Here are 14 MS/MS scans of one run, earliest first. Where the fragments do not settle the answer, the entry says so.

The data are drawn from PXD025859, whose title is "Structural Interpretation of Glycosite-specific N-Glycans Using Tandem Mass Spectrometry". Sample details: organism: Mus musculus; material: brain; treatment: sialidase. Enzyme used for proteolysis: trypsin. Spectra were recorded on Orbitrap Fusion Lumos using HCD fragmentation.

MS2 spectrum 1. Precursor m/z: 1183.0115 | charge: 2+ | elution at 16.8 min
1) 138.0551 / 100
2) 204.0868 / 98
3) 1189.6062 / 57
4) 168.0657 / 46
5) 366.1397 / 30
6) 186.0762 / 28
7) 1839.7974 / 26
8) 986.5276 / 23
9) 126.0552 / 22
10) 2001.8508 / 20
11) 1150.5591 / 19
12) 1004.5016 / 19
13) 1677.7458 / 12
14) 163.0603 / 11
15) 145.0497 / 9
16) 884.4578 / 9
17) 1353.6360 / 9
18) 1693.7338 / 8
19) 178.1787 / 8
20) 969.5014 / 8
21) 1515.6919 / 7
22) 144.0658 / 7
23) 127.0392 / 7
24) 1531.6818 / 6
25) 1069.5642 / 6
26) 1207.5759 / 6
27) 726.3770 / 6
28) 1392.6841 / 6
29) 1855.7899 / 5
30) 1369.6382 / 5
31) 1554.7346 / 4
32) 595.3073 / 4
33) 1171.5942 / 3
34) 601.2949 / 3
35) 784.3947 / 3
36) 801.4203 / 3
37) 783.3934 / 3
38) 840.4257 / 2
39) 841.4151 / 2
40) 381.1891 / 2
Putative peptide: SVTTSLHN(+1378.48)K
Chance of being right: 90%
Lower-ranked matches: none
Calculated monoisotopic mass: 2363.9949 Da; Backbone bonds with an ion: 2 of 8; Stretches of unproven order: S1-H7
Interpreted peaks: 138.0551 [oxonium HexNAc fragment] | 204.0868 [oxonium HexNAc] | 1189.6062 [Y1] | 168.0657 [oxonium HexNAc-2H2O] | 366.1397 [oxonium HexHexNAc] | 186.0762 [oxonium HexNAc-H2O] | 986.5276 [Y0] | 144.0658 [oxonium HexNAc fragment] | 726.3770 [b7] | 1392.6841 [Y2] | 1554.7346 [Y3] | 595.3073 [Y1++] | 783.3934 [y7-NH3] | 840.4257 [b8] | 381.1891 [y3-NH3]

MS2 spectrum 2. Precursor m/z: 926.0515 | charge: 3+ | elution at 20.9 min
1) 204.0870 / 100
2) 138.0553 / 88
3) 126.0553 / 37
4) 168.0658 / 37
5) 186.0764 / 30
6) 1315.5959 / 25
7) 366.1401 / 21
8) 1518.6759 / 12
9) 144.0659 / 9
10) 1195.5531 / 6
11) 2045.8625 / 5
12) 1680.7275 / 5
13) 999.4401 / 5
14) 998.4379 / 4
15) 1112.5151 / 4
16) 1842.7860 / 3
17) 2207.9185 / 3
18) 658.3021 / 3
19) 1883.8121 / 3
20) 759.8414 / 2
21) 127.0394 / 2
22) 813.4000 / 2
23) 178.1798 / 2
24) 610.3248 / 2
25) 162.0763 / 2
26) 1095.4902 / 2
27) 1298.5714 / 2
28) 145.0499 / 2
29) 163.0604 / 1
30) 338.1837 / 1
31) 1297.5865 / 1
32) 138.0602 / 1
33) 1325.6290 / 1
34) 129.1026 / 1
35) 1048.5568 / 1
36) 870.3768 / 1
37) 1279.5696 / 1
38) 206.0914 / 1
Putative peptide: KN(+1663.61)ASNMEYR
Chance of being right: 90%
Lower-ranked matches: none
Calculated monoisotopic mass: 2775.1162 Da; Backbone bonds with an ion: 2 of 8; Stretches of unproven order: K1-N2, A3-E7, Y8-R9
Interpreted peaks: 204.0870 [oxonium HexNAc] | 138.0553 [oxonium HexNAc fragment] | 168.0658 [oxonium HexNAc-2H2O] | 186.0764 [oxonium HexNAc-H2O] | 1315.5959 [Y1] | 366.1401 [oxonium HexHexNAc] | 1518.6759 [Y2] | 144.0659 [oxonium HexNAc fragment] | 1680.7275 [Y3] | 1112.5151 [Y0] | 1842.7860 [Y4] | 658.3021 [Y1++] | 759.8414 [Y2++] | 338.1837 [y2] | 870.3768 [y7]

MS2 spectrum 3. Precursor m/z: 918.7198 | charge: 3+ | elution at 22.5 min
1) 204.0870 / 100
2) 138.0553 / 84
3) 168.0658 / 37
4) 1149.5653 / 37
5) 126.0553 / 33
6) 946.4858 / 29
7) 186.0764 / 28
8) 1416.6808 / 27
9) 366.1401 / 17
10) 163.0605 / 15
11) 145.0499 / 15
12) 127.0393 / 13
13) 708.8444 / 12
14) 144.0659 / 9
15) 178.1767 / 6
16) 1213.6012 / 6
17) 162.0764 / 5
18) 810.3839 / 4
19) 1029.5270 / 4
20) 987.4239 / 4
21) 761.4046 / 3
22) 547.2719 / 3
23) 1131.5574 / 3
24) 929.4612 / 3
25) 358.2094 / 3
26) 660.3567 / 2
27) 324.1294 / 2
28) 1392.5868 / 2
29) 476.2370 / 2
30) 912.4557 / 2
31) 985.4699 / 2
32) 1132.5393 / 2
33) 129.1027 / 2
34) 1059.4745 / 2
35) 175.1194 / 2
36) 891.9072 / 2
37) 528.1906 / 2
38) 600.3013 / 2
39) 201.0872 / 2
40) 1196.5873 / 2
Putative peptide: unidentified

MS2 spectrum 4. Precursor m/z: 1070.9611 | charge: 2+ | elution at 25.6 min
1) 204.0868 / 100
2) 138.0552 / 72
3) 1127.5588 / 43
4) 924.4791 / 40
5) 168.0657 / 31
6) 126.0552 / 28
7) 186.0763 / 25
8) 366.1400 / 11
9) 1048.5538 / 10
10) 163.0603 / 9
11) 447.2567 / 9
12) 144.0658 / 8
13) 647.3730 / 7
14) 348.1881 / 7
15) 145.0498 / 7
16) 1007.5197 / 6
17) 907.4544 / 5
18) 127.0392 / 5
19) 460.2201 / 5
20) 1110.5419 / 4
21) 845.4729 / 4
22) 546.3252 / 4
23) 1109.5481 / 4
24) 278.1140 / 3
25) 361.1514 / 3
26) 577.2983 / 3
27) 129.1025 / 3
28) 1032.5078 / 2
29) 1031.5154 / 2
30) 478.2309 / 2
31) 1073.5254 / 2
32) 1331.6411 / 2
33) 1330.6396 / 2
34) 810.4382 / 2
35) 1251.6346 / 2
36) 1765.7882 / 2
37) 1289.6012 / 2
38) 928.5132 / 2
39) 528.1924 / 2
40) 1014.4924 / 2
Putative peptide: N(+1216.42)YTVVNSK
Chance of being right: 90%
Lower-ranked matches: none
Calculated monoisotopic mass: 2139.8941 Da; Backbone bonds with an ion: 5 of 7; Stretches of unproven order: N6-K8
Interpreted peaks: 204.0868 [oxonium HexNAc] | 138.0552 [oxonium HexNAc fragment] | 1127.5588 [Y1] | 924.4791 [Y0] | 168.0657 [oxonium HexNAc-2H2O] | 186.0763 [oxonium HexNAc-H2O] | 366.1400 [oxonium HexHexNAc] | 447.2567 [y4] | 144.0658 [oxonium HexNAc fragment] | 647.3730 [y6] | 348.1881 [y3] | 460.2201 [b4-H2O] | 546.3252 [y5] | 278.1140 [b2] | 361.1514 [b3-H2O] | 577.2983 [b5] | 129.1025 [y1-H2O] | 478.2309 [b4] | 1331.6411 [Y2 13C] | 1330.6396 [Y2] | 810.4382 [y7] | 528.1924 [oxonium Hex2HexNAc]

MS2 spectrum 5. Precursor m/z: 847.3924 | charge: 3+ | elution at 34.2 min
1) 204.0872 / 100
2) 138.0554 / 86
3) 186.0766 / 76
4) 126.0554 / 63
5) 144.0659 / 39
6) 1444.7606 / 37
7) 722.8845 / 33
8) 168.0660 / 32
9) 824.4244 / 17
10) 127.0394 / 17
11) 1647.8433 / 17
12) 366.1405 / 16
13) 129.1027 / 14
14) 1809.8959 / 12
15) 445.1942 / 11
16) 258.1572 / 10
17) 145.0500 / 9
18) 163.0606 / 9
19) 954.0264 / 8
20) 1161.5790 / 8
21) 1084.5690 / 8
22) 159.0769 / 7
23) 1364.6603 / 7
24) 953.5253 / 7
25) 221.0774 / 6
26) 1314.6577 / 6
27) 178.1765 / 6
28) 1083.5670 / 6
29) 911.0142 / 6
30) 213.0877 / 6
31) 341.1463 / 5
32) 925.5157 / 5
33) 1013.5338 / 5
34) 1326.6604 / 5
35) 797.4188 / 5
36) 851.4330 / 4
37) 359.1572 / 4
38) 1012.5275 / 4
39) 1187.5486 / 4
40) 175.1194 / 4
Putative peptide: unknown

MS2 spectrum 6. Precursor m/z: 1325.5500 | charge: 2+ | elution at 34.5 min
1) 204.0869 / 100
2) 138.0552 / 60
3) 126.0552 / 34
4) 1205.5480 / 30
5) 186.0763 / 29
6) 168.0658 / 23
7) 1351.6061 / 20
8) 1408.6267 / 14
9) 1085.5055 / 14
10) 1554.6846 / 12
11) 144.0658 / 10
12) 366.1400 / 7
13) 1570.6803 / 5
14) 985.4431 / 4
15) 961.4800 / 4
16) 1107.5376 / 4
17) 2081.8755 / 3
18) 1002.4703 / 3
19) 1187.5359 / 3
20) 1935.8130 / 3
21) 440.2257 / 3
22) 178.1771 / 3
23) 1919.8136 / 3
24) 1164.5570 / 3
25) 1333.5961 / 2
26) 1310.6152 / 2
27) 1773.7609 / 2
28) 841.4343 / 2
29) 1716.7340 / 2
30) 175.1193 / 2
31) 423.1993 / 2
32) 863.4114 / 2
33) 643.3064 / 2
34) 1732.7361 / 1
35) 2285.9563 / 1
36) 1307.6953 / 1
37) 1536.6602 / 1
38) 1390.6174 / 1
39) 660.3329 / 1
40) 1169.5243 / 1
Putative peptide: no peptide assigned

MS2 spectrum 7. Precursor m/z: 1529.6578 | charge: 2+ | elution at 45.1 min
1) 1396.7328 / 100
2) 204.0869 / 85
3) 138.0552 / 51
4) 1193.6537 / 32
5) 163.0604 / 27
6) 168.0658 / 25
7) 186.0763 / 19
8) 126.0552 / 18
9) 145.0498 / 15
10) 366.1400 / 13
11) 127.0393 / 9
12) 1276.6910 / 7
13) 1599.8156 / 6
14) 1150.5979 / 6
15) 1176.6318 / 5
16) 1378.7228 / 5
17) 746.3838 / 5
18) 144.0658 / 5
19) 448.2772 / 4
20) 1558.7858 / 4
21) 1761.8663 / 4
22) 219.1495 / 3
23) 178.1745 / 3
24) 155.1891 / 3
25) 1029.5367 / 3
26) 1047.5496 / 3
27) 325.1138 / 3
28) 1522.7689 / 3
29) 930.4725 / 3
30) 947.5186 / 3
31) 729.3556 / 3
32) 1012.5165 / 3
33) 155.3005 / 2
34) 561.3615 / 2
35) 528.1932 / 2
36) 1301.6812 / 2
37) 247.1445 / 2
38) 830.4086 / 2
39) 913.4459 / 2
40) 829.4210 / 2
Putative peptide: VFGSQNLTTVK plus an N-glycan near 1865 Da; its composition is open
Chance of being right: 90%
Lower-ranked matches: none
Interpreted peaks: 1396.7328 [Y1] | 204.0869 [oxonium HexNAc] | 138.0552 [oxonium HexNAc fragment] | 1193.6537 [Y0] | 168.0658 [oxonium HexNAc-2H2O] | 186.0763 [oxonium HexNAc-H2O] | 366.1400 [oxonium HexHexNAc] | 1599.8156 [Y2] | 746.3838 [b7] | 144.0658 [oxonium HexNAc fragment] | 448.2772 [y4] | 1761.8663 [Y3] | 219.1495 [a2] | 1029.5367 [b10-H2O] | 1047.5496 [b10] | 930.4725 [b9-H2O] | 947.5186 [y9] | 729.3556 [b7-NH3] | 561.3615 [y5] | 528.1932 [oxonium Hex2HexNAc] | 247.1445 [b2] | 830.4086 [b8-NH3] | 829.4210 [b8-H2O]

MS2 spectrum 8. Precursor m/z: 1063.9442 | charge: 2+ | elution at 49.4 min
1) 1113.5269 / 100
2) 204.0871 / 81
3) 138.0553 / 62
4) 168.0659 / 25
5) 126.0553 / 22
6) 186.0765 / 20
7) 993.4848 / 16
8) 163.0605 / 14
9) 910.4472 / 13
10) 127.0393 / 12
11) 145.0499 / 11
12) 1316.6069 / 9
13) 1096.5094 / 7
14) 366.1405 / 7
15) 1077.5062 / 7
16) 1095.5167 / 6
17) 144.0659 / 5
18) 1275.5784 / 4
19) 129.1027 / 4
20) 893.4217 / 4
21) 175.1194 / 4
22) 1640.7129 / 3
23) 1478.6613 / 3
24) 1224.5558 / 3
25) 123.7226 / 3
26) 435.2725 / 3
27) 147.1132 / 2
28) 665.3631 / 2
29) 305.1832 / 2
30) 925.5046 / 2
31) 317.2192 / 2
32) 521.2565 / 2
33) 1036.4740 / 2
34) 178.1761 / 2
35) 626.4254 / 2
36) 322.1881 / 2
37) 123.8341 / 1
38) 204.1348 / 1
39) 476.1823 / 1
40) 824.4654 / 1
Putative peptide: N(+1216.42)MTEIFR
Chance of being right: 90%
Lower-ranked matches: none
Calculated monoisotopic mass: 2125.8607 Da; Backbone bonds with an ion: 4 of 6; Stretches of unproven order: N1-M2, T3-E4
Interpreted peaks: 1113.5269 [Y1] | 204.0871 [oxonium HexNAc] | 138.0553 [oxonium HexNAc fragment] | 168.0659 [oxonium HexNAc-2H2O] | 186.0765 [oxonium HexNAc-H2O] | 910.4472 [Y0] | 1316.6069 [Y2] | 366.1405 [oxonium HexHexNAc] | 144.0659 [oxonium HexNAc fragment] | 175.1194 [y1] | 1640.7129 [Y4] | 1478.6613 [Y3] | 435.2725 [y3] | 665.3631 [y5] | 322.1881 [y2] | 476.1823 [b4]

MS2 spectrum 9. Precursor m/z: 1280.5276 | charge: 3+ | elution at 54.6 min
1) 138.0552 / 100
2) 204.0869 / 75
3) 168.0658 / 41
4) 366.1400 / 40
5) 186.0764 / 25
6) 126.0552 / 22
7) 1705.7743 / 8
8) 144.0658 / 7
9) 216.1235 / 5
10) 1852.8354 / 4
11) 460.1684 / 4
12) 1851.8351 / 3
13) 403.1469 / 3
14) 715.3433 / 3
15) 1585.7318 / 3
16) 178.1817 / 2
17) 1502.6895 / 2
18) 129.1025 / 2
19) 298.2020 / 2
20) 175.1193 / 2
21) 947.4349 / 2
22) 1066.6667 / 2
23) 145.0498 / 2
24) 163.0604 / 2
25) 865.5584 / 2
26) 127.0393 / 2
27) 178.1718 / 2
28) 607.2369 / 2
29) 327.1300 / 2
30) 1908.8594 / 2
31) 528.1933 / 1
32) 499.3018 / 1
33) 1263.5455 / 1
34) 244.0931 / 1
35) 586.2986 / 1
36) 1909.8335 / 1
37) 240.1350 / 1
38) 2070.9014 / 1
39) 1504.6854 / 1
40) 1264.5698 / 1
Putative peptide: LLN(+2336.85)ATC(+57.02)DEYFTR
Chance of being right: 90%
Lower-ranked matches: none
Calculated monoisotopic mass: 3838.5382 Da; Backbone bonds with an ion: 3 of 11; Stretches of unproven order: L1-D7, Y9-T11
Interpreted peaks: 138.0552 [oxonium HexNAc fragment] | 204.0869 [oxonium HexNAc] | 168.0658 [oxonium HexNAc-2H2O] | 366.1400 [oxonium HexHexNAc] | 186.0764 [oxonium HexNAc-H2O] | 1705.7743 [Y1] | 144.0658 [oxonium HexNAc fragment] | 1852.8354 [Y1+Fuc 13C] | 1851.8351 [Y1+Fuc] | 715.3433 [y5] | 1502.6895 [Y0] | 175.1193 [y1] | 1908.8594 [Y2] | 528.1933 [oxonium Hex2HexNAc] | 586.2986 [y4] | 2070.9014 [Y3]

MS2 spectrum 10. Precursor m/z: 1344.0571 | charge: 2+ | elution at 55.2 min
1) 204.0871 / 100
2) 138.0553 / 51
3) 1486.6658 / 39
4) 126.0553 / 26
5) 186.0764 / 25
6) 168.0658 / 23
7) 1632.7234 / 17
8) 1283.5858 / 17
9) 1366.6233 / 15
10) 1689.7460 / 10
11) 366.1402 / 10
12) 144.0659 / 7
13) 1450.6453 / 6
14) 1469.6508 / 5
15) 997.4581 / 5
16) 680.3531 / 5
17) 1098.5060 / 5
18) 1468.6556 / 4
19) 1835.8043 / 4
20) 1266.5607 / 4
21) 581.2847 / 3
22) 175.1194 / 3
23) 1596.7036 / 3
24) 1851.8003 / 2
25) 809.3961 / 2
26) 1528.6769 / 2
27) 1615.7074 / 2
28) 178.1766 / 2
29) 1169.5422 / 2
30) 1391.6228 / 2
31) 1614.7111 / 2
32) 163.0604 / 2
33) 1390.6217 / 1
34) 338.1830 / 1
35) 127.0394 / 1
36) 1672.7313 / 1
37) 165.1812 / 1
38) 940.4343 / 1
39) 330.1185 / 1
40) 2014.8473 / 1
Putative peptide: N(+1403.51)ATGMEVGWYR
Chance of being right: 90%
Lower-ranked matches: none
Calculated monoisotopic mass: 2686.0838 Da; Backbone bonds with an ion: 9 of 10; Stretches of unproven order: G8-W9
Interpreted peaks: 204.0871 [oxonium HexNAc] | 138.0553 [oxonium HexNAc fragment] | 1486.6658 [Y1] | 186.0764 [oxonium HexNAc-H2O] | 168.0658 [oxonium HexNAc-2H2O] | 1632.7234 [Y1+Fuc] | 1283.5858 [Y0] | 1689.7460 [Y2] | 366.1402 [oxonium HexHexNAc] | 144.0659 [oxonium HexNAc fragment] | 997.4581 [y8] | 680.3531 [y5] | 1098.5060 [y9] | 1835.8043 [Y2+Fuc] | 581.2847 [y4] | 175.1194 [y1] | 1851.8003 [Y3] | 809.3961 [y6] | 1169.5422 [y10] | 338.1830 [y2] | 940.4343 [y7]

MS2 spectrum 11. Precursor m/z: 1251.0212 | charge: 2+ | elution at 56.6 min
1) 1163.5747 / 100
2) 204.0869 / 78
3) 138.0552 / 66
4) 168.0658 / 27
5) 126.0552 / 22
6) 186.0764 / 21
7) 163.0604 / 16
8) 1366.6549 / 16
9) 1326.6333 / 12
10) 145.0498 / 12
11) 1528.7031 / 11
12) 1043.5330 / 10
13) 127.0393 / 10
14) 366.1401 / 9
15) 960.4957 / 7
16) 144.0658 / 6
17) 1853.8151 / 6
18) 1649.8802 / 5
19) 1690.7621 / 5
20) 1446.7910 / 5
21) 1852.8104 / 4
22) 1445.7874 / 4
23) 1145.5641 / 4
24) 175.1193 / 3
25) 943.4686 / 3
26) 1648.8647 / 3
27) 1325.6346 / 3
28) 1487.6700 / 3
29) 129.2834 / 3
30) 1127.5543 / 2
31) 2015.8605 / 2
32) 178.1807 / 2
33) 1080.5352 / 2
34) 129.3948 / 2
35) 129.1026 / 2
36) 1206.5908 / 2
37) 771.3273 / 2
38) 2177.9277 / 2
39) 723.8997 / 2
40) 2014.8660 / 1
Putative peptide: no peptide assigned

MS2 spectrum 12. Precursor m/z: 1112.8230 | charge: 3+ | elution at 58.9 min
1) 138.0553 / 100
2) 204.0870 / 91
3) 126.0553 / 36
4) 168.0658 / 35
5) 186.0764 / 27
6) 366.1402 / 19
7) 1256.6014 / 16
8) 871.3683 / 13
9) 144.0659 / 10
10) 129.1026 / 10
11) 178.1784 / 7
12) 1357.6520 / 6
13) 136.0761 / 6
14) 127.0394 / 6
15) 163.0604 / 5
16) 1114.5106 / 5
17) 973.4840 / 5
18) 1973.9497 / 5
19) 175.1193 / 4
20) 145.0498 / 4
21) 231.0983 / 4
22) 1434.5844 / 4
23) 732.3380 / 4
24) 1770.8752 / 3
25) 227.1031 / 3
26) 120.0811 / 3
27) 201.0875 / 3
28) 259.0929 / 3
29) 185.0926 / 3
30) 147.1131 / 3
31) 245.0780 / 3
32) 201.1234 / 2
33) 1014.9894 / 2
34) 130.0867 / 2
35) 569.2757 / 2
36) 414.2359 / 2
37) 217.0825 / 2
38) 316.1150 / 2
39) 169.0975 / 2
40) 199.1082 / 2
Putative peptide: ISNVTPADAGIYYC(+57.02)VK, glycosylated (about 1566 Da of glycan, composition uncertain)
Chance of being right: 90%
Lower-ranked matches: none
Interpreted peaks: 138.0553 [oxonium HexNAc fragment] | 204.0870 [oxonium HexNAc] | 168.0658 [oxonium HexNAc-2H2O] | 186.0764 [oxonium HexNAc-H2O] | 366.1402 [oxonium HexHexNAc] | 1256.6014 [y11] | 144.0659 [oxonium HexNAc fragment] | 129.1026 [y1-H2O] | 1357.6520 [y12] | 136.0761 [imm(Y)] | 973.4840 [y8] | 1973.9497 [Y1] | 732.3380 [y5] | 1770.8752 [Y0] | 147.1131 [y1] | 201.1234 [b2] | 130.0867 [y1-NH3] | 569.2757 [y4] | 414.2359 [b4] | 169.0975 [internal PA] | 199.1082 [internal TP]

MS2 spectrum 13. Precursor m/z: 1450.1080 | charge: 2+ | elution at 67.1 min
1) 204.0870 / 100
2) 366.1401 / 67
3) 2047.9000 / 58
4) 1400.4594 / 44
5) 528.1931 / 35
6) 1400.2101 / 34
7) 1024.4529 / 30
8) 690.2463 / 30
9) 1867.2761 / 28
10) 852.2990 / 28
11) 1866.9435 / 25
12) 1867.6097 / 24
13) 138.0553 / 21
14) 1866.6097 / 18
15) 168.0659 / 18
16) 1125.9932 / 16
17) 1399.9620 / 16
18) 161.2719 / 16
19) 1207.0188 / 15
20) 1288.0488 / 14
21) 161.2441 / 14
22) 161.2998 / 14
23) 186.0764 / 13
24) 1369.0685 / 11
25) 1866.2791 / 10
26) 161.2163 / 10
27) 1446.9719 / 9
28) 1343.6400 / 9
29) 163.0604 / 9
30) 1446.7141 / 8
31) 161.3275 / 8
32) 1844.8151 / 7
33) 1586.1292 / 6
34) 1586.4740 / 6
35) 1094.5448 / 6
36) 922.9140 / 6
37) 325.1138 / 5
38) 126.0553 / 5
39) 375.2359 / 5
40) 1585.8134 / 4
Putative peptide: unassigned

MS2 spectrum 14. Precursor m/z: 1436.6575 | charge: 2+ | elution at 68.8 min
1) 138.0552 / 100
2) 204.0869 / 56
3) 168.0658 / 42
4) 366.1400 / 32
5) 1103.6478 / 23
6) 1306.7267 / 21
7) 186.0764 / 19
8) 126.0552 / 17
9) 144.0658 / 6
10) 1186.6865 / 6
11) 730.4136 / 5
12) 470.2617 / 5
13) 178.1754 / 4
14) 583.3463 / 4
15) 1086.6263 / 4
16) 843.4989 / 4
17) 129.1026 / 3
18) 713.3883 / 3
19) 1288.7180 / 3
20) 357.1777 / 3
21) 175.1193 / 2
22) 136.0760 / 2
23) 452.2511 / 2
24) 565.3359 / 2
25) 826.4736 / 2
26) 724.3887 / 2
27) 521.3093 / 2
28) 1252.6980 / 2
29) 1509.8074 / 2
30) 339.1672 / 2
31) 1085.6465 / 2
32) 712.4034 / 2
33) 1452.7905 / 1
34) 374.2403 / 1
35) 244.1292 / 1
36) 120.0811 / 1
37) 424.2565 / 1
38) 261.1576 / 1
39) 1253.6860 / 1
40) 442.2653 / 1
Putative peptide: ELNILFLNK, glycosylated (about 1769 Da of glycan, composition uncertain)
Chance of being right: 90%
Lower-ranked matches: none
Interpreted peaks: 138.0552 [oxonium HexNAc fragment] | 204.0869 [oxonium HexNAc] | 168.0658 [oxonium HexNAc-2H2O] | 366.1400 [oxonium HexHexNAc] | 1103.6478 [Y0] | 1306.7267 [Y1] | 186.0764 [oxonium HexNAc-H2O] | 144.0658 [oxonium HexNAc fragment] | 730.4136 [b6] | 470.2617 [b4] | 583.3463 [b5] | 843.4989 [b7] | 129.1026 [y1-H2O] | 713.3883 [b6-NH3] | 357.1777 [b3] | 452.2511 [b4-H2O] | 565.3359 [b5-H2O] | 826.4736 [b7-NH3] | 521.3093 [y4] | 1509.8074 [Y2] | 339.1672 [b3-H2O] | 712.4034 [b6-H2O] | 1452.7905 [Y1+Fuc] | 374.2403 [y3] | 244.1292 [y2-NH3] | 120.0811 [imm(F)] | 261.1576 [y2] | 442.2653 [a4]